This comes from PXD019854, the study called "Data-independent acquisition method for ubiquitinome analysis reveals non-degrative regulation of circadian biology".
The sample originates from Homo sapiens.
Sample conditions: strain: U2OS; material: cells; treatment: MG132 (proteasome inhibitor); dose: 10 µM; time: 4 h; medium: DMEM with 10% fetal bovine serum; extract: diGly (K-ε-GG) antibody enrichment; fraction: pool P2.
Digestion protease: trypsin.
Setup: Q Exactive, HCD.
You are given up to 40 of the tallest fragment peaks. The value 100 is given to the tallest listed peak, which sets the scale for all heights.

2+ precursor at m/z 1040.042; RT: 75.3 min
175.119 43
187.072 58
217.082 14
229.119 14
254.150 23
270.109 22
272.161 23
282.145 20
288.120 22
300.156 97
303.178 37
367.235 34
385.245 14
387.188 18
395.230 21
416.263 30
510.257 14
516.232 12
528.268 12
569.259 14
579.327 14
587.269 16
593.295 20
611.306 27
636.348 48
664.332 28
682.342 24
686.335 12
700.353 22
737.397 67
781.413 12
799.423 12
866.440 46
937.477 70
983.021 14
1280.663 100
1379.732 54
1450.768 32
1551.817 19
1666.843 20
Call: EGLIDTAVK[+114.0429]TAETGYIQR
Estimated probability: 0.99
Other possibilities: -
Molecular formula: C89H147N25O32
Calculated mass: 2078.0644 Da
Matched intensity: 84%
From protein: DNA-directed RNA polymerase II subunit RPB1 (POLR2A, P24928)
Protein positions: 845-862
Precursor neutral mass: 2078.069 Da
Order not fixed by the main ion series: E1-G2, K9-T10
Annotation: y1 = 175.119; y2 = 303.178; y3 = 416.263; y4 = 579.327; y5 = 636.348; y6 = 737.397; y7 = 866.440; y8 = 937.477; y10 = 1280.663; y11 = 1379.732; y12 = 1450.768; y13 = 1551.817; y14 = 1666.843; b2 = 187.072; b3 = 300.156; b5 = 528.268; b7 = 700.353; b8 = 799.423; b3-H2O = 282.145; b4-H2O = 395.230; b5-H2O = 510.257; b6-H2O = 611.306; b7-H2O = 682.342; b8-H2O = 781.413; a3 = 272.161; DT internal = 217.082; ID internal = 229.119; DTA-H2O internal = 270.109; DTA internal = 288.120; DTAV internal = 387.188